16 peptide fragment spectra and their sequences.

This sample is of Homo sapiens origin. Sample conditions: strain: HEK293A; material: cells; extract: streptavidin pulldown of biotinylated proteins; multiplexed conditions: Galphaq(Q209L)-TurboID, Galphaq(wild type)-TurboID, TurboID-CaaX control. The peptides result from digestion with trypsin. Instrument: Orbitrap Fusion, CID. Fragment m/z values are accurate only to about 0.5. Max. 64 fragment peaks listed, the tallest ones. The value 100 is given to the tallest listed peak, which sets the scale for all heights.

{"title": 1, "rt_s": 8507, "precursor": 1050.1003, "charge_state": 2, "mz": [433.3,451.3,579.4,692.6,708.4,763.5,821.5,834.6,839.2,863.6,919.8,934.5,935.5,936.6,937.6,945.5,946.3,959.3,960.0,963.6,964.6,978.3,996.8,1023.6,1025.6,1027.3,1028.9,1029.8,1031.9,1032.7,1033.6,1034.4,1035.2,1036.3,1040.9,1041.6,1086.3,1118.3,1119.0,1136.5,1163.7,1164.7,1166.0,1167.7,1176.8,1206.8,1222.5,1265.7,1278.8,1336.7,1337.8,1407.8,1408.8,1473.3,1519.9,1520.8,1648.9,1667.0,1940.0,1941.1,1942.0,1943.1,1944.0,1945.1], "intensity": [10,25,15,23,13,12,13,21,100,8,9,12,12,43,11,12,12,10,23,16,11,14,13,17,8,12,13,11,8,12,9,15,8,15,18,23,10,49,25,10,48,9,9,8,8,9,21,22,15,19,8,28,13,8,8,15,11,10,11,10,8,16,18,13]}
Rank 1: [+304.2071]-QFQLDSLEAALQK[+304.2071] 99%
Modifications: a TMTpro tag on the N-terminus and a TMTpro tag on K13; Precursor error: -2.8 ppm
Peak labels: b1+ (433.3), y1+ (451.3), y2+ (579.4), y3+ (692.6), b3+ (708.4), y4+ (763.5), b4+ (821.5), y5+ (834.6), b5+ (936.6), b5+ isotope (937.6), y6+ (963.6), y6+ isotope (964.6), b6+ (1023.6), y8+ (1163.7), y8+ isotope (1164.7), b8+ (1265.7), y9+ (1278.8), b9+ (1336.7), b9+ isotope (1337.8), b10+ (1407.8), b10+ isotope (1408.8), y11+ (1519.9), b11+ (1520.8), b12+ (1648.9), y12+ (1667.0)

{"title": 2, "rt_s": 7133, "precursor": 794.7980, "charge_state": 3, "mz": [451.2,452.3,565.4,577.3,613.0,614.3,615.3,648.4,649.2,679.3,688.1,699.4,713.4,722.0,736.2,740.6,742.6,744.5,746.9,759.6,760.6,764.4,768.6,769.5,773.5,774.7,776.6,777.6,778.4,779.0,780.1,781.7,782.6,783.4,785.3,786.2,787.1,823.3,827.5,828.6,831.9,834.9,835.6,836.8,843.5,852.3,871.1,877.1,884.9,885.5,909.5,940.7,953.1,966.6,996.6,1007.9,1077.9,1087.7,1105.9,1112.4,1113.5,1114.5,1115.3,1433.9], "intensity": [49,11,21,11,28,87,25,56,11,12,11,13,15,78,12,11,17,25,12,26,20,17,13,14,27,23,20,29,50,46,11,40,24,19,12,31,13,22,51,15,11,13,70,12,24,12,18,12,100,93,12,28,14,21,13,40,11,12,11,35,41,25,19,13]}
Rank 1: [+304.2071]-SK[+304.2071]EAEAAFLNVYK[+304.2071] 99%
Modifications: a TMTpro tag on the N-terminus, a TMTpro tag on K2 and a TMTpro tag on K13; Precursor error: -2.3 ppm
Peak labels: y1+ (451.2), y1+ isotope (452.3), b5++ (577.3), b6++ (613.0), y2+ (614.3), b7++ (648.4), y3+ (713.4), b8++ (722.0), b9-H2O++ (769.5), b9++ (778.4), y4+ (827.5), y4+ isotope (828.6), b10++ (835.6), b11++ (884.9), y5+ (940.7), b12++ (966.6), y12++ or a4+ (996.6), y6+ (1087.7)

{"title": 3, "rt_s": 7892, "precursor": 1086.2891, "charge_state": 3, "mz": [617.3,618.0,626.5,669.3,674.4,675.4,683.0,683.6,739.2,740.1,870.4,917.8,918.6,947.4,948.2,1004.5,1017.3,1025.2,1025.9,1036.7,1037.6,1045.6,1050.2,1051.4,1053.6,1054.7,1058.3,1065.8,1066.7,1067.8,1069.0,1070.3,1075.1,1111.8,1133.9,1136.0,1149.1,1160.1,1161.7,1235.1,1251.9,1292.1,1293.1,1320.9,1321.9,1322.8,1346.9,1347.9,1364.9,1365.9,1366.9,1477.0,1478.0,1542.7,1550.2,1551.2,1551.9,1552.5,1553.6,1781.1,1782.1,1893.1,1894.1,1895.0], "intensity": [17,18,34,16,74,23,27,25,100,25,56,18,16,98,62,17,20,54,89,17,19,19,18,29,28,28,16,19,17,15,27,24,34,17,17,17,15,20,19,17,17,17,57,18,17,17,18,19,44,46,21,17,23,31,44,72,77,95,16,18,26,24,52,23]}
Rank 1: [+304.2071]-K[+304.2071]AEVNTIPGFDGVVK[+304.2071]DAEEAVR 90%
Modifications: a TMTpro tag on the N-terminus, a TMTpro tag on K1 and a TMTpro tag on K15; Precursor error: +5.2 ppm
Peak labels: b6++ (626.5), y6+ (674.4), y6+ isotope (675.4), b7++ (683.0), y11++ (739.2), y13++ (870.4), y15++ (947.4), b4+ (1036.7), b15++ (1235.1), b6+ or y21-H2O++ (1251.9), b16++ (1292.1), y9+ (1320.9), y9+ isotope (1321.9), b7-H2O+ (1346.9), b7-NH3+ (1347.9), b7+ (1364.9), b7+ isotope (1365.9), y11+ (1477.0), b11+ (1781.1), y15+ (1893.1)

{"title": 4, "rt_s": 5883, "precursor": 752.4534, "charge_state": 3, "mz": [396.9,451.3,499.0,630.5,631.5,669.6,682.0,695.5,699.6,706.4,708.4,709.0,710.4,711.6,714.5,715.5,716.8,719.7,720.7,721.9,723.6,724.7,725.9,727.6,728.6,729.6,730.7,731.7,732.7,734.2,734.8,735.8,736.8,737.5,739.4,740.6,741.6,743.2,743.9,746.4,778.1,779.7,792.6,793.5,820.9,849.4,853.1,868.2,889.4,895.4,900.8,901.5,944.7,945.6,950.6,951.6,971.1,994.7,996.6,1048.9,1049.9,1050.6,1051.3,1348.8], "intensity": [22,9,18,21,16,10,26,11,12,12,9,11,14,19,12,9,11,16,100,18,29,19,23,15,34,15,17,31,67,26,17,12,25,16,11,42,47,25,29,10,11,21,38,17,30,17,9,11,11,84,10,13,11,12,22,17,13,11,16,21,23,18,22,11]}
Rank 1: [+304.2071]-MK[+304.2071]QPPATTPPFK[+304.2071] 99%
Modifications: a TMTpro tag on the N-terminus, a TMTpro tag on K2 and a TMTpro tag on K12; Precursor error: +2.4 ppm
Peak labels: y4++ (396.9), y1+ (451.3), b3++ (499.0), y9++ (630.5), b7++ (682.0), y3+ (695.5), b8-H2O++ (723.6), b8++ (732.7), y4+ (792.6), y4+ isotope (793.5), y6+ (994.7), b3+ (996.6)

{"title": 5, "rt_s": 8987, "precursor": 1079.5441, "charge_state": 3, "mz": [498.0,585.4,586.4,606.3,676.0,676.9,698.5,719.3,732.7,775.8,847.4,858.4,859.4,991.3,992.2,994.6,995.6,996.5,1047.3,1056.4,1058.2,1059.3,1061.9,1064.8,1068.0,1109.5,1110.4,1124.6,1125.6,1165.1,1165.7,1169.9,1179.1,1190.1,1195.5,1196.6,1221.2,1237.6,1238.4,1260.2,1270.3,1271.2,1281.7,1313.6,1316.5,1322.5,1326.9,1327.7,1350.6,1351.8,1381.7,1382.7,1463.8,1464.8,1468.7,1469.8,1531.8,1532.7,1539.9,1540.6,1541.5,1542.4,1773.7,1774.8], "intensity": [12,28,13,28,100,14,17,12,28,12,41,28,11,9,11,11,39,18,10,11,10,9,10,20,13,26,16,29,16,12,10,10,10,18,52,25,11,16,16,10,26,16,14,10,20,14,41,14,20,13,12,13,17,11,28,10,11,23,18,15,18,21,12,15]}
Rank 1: [+304.2071]-GEDLQFDQLISSMSSVAEHC[+57.0215]LPSLLR 99%
Modifications: a TMTpro tag on the N-terminus and carbamidomethylation on C20; Precursor error: -2.3 ppm
Peak labels: y5+ (585.4), y5+ isotope (586.4), b3+ (606.3), b9++ (676.0), y6+ (698.5), b4+ (719.3), b5+ (847.4), y7+ (858.4), y7+ isotope (859.4), b6+ (994.6), y8+ (995.6), y8+ isotope (996.5), y19++ (1064.8), b7+ (1109.5), b7+ isotope (1110.4), y9+ (1124.6), y9+ isotope (1125.6), b19++ (1190.1), y10+ or y21++ (1195.5), b8+ (1237.6), b20++ (1270.3), b21++ (1326.9), b9+ (1350.6), b9+ isotope (1351.8), y12+ (1381.7), y12+ isotope (1382.7), b10+ (1463.8), b10+ isotope (1464.8), y13+ (1468.7), y13+ isotope (1469.8), b25++ (1531.8), b11-H2O+ (1532.7), y16+ (1773.7), y16+ isotope (1774.8)

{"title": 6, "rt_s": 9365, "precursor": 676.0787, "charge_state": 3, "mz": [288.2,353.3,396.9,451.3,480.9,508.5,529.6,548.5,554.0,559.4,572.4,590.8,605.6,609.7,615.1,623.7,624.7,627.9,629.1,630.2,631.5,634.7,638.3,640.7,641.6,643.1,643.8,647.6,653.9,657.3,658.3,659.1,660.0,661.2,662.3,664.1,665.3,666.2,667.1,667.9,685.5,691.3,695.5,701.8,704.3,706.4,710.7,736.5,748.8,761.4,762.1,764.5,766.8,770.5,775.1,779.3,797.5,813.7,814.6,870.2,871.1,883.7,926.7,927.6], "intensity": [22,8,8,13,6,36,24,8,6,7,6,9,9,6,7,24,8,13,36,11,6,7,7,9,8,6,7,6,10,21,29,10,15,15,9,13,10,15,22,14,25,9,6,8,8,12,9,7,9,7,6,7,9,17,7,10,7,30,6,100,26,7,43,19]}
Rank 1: [+304.2071]-QC[+57.0215]LPLVQLIQQLLR 90%
Modifications: a TMTpro tag on the N-terminus and carbamidomethylation on C2; Precursor error: +2.4 ppm
Peak labels: y2+ (288.2), b6++ (508.5), b7++ (572.4), b8++ (629.1), y5+ (657.3), y11++ (661.2), b9++ (685.5), b3+ (706.4), y6+ (770.5), y13++ (797.5), b11++ (813.7), b12++ (870.2), y7+ (883.7), b13++ (926.7)

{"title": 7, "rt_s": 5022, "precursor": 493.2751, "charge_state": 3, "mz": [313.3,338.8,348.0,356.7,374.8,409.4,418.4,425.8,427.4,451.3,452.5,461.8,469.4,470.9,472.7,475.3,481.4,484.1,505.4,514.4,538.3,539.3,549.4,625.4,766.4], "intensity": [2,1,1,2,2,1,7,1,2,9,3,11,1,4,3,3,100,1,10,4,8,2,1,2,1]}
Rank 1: [+304.2071]-WSSTSSSK[+304.2071] 90%
Modifications: a TMTpro tag on the N-terminus and a TMTpro tag on K8; Precursor error: -2.4 ppm
Peak labels: y4++ (356.7), b5-H2O++ (418.4), b5++ (427.4), y1+ (451.3), y1+ isotope (452.5), b6-H2O++ (461.8), b6++ (470.9), b7-H2O++ (505.4), b7++ (514.4), y2+ (538.3), y2+ isotope (539.3), y3+ (625.4), b4+ (766.4)

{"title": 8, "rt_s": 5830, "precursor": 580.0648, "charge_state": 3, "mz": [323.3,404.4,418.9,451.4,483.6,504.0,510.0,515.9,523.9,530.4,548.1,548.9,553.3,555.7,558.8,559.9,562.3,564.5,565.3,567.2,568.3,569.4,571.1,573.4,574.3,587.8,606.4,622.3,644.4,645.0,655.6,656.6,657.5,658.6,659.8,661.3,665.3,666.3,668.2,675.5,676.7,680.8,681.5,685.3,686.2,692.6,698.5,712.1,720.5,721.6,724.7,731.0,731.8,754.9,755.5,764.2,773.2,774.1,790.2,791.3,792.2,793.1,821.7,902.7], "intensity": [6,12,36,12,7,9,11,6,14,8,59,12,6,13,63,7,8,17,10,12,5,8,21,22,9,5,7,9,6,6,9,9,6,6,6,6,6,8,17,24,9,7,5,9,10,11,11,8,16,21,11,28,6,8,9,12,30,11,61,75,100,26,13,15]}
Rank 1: [+304.2071]-VK[+304.2071]PIQLK[+304.2071] 90%
Modifications: a TMTpro tag on the N-terminus, a TMTpro tag on K2 and a TMTpro tag on K7; Precursor error: +1.6 ppm
Peak labels: b1+ (404.4), b2++ (418.9), y1+ (451.4), b4++ (523.9), y2+ (564.5), b6++ (644.4), y6++ (668.2), y3-NH3+ (675.5), y3-NH3+ isotope (676.7), y3+ (692.6), y5+ (902.7)

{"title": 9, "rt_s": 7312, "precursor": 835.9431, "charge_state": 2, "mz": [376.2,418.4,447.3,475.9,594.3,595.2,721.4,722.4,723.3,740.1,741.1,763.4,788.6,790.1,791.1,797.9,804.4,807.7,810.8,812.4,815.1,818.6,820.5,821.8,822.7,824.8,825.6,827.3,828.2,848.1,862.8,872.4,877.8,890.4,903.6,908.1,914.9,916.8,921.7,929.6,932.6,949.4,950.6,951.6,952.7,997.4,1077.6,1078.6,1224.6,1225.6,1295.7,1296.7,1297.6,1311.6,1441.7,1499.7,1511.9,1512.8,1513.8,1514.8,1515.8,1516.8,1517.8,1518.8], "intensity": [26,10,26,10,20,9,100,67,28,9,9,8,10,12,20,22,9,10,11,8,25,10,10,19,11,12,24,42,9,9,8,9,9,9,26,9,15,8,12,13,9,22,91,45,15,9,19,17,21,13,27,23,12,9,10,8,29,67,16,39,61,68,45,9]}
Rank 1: [+304.2071]-AAFQLDC[+57.0215]SIVSR 99%
Modifications: a TMTpro tag on the N-terminus and carbamidomethylation on C7; Precursor error: -3.9 ppm
Peak labels: b1+ (376.2), b2+ (447.3), b3+ (594.3), b3+ isotope (595.2), y6+ (721.4), precursor-H2O++ (827.3), y8+ (949.4), b6+ (950.6), b6+ isotope (951.6), y9+ (1077.6), y10+ (1224.6), y10+ isotope (1225.6), y11+ (1295.7), y11+ isotope (1296.7)

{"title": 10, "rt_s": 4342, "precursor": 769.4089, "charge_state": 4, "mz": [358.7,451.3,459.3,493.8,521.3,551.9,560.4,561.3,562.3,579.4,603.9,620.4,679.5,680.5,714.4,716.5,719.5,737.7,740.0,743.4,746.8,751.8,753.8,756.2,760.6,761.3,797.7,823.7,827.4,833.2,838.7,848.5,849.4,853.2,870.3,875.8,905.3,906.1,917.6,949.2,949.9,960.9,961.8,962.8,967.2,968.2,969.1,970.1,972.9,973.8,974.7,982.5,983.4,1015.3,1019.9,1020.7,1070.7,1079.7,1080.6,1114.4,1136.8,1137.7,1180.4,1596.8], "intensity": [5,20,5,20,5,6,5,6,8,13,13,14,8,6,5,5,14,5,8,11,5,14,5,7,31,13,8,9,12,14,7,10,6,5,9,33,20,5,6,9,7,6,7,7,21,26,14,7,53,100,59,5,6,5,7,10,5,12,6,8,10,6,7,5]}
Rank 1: [+304.2071]-SEVVESTTESQDK[+304.2071]ENSHQK[+304.2071] 99%
Modifications: a TMTpro tag on the N-terminus, a TMTpro tag on K13 and a TMTpro tag on K19; Precursor error: +2.6 ppm
Peak labels: y3++ (358.7), y1+ (451.3), y5++ (459.3), b2+ (521.3), y2-H2O+ (561.3), y2-NH3+ (562.3), y2+ (579.4), y10+++ (603.9), b3+ (620.4), y3+ (716.5), b4+ (719.5), y7++ (740.0), y14+++ (743.4), y8++ (797.7), b17+++ (833.2), b5+ (848.5), b5+ isotope (849.4), b18+++ (875.8), y10++ (905.3), y5+ (917.6), b13++ (1015.3), b14++ (1079.7), y14++ (1114.4), b15++ (1136.8), b16++ (1180.4), b12+ (1596.8)

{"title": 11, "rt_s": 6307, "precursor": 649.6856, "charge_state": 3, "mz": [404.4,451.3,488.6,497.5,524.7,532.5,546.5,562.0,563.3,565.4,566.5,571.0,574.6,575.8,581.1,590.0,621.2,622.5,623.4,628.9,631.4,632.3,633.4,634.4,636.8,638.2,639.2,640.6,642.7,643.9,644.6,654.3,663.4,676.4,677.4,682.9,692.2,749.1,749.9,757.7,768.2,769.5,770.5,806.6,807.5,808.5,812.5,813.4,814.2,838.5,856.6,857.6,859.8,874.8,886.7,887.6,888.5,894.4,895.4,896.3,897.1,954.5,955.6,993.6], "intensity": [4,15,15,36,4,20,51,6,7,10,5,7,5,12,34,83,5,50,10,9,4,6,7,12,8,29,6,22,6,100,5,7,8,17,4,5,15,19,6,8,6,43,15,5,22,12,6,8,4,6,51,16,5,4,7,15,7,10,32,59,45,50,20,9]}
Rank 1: [+304.2071]-SGNIMFHSFGNK[+304.2071] 99%
Modifications: a TMTpro tag on the N-terminus and a TMTpro tag on K12; Precursor error: +1.0 ppm
Peak labels: y1+ (451.3), y6++ (497.5), b7++ (546.5), b3+ (563.3), y2+ (565.4), y2+ isotope (566.5), y7++ (571.0), b8-H2O++ (581.1), b8++ (590.0), y3+ (622.5), y3+ isotope (623.4), precursor-H2O+++ (643.9), b9++ (663.4), b4+ (676.4), b4+ isotope (677.4), b10++ (692.2), b11++ (749.1), y4+ (769.5), y4+ isotope (770.5), b5+ (807.5), b5+ isotope (808.5), y5-H2O+ (838.5), y5+ (856.6), y5+ isotope (857.6), b6+ (954.5), b6+ isotope (955.6), y6+ (993.6)

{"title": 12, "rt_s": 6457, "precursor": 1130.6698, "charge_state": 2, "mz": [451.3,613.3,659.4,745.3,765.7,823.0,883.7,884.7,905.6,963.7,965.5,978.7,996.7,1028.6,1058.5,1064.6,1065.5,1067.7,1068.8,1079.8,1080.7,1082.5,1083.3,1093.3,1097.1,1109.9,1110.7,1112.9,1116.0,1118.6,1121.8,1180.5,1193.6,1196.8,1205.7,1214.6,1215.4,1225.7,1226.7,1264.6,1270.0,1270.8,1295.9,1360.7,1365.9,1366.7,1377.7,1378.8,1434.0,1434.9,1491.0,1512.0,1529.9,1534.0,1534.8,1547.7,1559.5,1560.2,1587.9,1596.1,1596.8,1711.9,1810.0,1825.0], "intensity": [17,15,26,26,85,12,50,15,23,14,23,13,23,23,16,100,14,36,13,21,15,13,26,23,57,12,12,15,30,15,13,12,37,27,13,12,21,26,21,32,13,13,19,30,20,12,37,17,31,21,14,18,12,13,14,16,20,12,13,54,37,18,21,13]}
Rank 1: [+304.2071]-MIC[+57.0215]QQVEAIK[+304.2071]K[+304.2071] 99%
Modifications: a TMTpro tag on the N-terminus, carbamidomethylation on C3, a TMTpro tag on K10 and a TMTpro tag on K11; Precursor error: -0.6 ppm
Peak labels: y1+ (451.3), y2+ (883.7), y2+ isotope (884.7), b10++ (905.6), b5+ (965.5), y3-H2O+ (978.7), y3+ (996.7), b6+ (1064.6), b6+ isotope (1065.5), y4+ (1067.7), y4+ isotope (1068.8), precursor-H2O++ (1121.8), b7+ (1193.6), y5+ (1196.8), b8+ (1264.6), y6+ (1295.9), b9-NH3+ (1360.7), b9+ (1377.7), b9+ isotope (1378.8), y9+ (1711.9), b10+ (1810.0), y10+ (1825.0)

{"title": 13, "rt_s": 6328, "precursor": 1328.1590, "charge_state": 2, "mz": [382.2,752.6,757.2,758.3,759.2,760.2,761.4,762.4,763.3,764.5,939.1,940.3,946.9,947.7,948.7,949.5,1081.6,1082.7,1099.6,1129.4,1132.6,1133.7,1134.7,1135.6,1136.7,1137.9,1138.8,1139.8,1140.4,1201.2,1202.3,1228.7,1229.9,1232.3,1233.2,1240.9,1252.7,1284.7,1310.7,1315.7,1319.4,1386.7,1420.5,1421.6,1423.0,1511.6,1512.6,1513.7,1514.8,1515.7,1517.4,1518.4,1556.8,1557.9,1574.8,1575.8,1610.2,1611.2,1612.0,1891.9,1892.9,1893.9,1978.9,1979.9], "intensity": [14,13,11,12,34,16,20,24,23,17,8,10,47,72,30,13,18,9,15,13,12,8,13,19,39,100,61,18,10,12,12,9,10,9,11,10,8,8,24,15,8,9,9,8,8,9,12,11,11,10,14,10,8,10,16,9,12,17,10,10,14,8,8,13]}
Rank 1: [+304.2071]-SATLSSTESTASEMQEEMK[+304.2071] 90%
Modifications: a TMTpro tag on the N-terminus and a TMTpro tag on K19; Precursor error: +4.6 ppm
Peak labels: b5+ (764.5), y14++ (946.9), b8+ (1081.6), b8+ isotope (1082.7), y6+ (1099.6), y18++ (1132.6), y7+ (1228.7), b10-NH3+ (1252.7), y8+ (1315.7), precursor-H2O++ (1319.4), y9+ (1386.7), y11+ (1574.8), y11+ isotope (1575.8), y14+ (1891.9), y14+ isotope (1892.9), y15+ (1978.9)

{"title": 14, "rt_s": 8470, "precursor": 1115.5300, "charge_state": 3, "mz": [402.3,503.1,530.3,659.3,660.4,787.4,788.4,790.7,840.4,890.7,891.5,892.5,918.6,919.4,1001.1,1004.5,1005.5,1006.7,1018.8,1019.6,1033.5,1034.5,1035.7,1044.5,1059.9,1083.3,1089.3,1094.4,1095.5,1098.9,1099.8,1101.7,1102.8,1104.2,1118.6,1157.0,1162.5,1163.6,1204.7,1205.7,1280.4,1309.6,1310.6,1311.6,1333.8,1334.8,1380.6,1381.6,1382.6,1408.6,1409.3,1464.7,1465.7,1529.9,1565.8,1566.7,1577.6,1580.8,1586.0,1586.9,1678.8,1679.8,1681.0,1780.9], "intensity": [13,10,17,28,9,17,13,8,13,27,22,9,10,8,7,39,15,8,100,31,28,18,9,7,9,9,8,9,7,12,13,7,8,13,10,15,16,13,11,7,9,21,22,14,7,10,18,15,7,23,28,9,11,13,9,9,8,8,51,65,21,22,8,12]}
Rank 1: [+304.2071]-QEEEALLSEMDVTGQAFEDMQEQNIR 99%
Modifications: a TMTpro tag on the N-terminus; Precursor error: +5.2 ppm
Peak labels: y3+ (402.3), y4+ (530.3), y5+ (659.3), y5+ isotope (660.4), y6+ (787.4), b13++ (890.7), y7+ (918.6), b6+ (1004.5), b6+ isotope (1005.5), b16++ (1018.8), y8+ (1033.5), y8+ isotope (1034.5), b18++ (1157.0), y9+ (1162.5), y9+ isotope (1163.6), b8+ (1204.7), b8+ isotope (1205.7), y10+ (1309.6), b9+ (1333.8), b21-H2O++ (1334.8), y11+ (1380.6), y11+ isotope (1381.6), b22++ (1408.6), b10+ (1464.7), y13+ (1565.8), y13+ isotope (1566.7), b25++ (1586.0), b12+ (1678.8), b12+ isotope (1679.8)

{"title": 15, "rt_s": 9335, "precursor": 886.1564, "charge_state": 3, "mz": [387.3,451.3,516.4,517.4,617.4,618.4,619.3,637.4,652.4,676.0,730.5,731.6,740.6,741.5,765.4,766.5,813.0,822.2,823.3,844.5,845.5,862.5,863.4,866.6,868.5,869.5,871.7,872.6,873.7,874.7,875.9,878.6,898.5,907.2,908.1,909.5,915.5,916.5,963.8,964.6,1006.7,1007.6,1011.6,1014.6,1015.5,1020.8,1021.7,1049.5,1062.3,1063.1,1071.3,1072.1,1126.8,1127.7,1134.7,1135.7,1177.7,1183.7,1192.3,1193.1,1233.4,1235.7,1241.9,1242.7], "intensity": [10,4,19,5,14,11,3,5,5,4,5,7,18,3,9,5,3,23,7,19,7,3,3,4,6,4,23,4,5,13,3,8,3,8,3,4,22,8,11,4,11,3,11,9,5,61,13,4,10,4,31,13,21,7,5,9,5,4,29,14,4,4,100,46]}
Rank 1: [+304.2071]-LAYLLQQTDEYVANLTELVR 90%
Modifications: a TMTpro tag on the N-terminus; Precursor error: +1.1 ppm
Peak labels: y3+ (387.3), y4+ (516.4), y4+ isotope (517.4), y5+ (617.4), b3+ (652.4), y6+ (730.5), b10++ (740.6), b4+ (765.4), b4+ isotope (766.5), b11++ (822.2), y7+ (844.5), y7+ isotope (845.5), b12-H2O++ (862.5), b12++ (871.7), b5+ (878.6), b13++ (907.2), y8+ (915.5), y8+ isotope (916.5), b6+ (1006.7), b6+ isotope (1007.6), b15-H2O++ (1011.6), y9+ (1014.6), y9+ isotope (1015.5), b15++ (1020.8), b16-H2O++ (1062.3), b16++ (1071.3), b17-H2O++ (1126.8), b7+ (1134.7), b17++ (1135.7), y10+ (1177.7), b18++ (1192.3), b8+ (1235.7), b19++ (1241.9)

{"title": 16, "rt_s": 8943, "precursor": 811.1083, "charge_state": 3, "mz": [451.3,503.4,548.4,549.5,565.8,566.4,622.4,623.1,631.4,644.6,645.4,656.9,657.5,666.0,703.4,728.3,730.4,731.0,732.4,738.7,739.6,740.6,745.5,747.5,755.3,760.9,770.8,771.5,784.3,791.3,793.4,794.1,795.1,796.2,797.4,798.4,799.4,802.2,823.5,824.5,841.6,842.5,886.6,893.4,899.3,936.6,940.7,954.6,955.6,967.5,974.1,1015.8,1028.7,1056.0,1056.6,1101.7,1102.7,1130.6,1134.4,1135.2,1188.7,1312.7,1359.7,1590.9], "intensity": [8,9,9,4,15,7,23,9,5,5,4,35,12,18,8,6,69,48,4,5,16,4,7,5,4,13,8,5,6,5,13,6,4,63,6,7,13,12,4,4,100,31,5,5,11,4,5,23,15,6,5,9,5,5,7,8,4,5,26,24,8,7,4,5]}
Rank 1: [+304.2071]-VTEAFDYLSFLPLQTVQR 99%
Modifications: a TMTpro tag on the N-terminus; Precursor error: -3.6 ppm
Peak labels: y4+ (503.4), b7++ (565.8), b8++ (622.4), y5+ (631.4), b9-H2O++ (656.9), b9++ (666.0), b10-H2O++ (730.4), b10++ (739.6), b11++ (796.2), y7-H2O+ (823.5), y7+ (841.6), y7+ isotope (842.5), y8-H2O+ (936.6), y8+ (954.6), y8+ isotope (955.6), b6+ (967.5), b15++ (1015.8), y9+ (1101.7), y9+ isotope (1102.7), b7+ (1130.6), y10+ (1188.7), b9-H2O+ (1312.7), b11+ (1590.9)